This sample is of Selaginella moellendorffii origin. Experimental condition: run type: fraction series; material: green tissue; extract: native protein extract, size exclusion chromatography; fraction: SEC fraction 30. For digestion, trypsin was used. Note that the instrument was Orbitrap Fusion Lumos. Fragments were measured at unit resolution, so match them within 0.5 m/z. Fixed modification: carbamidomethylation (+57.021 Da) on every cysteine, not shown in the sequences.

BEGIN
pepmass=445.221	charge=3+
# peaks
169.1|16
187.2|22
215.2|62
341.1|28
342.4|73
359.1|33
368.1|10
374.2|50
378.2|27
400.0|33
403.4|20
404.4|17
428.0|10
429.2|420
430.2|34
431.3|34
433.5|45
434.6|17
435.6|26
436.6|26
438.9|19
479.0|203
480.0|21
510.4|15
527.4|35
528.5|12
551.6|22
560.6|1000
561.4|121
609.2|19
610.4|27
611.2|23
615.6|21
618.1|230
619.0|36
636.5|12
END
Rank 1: VDYASDRPSAPR - 99%
Fragment matches: {"560.6": "y10^2", "618.1": "y11^2", "479.0": "y9^2", "342.4": "y6^2", "215.2": "b2", "527.4": "y5", "431.3": "b4-H2O", "400.0": "y7^2", "378.2": "b3", "187.2": "a2", "528.5": "y5 M+1"}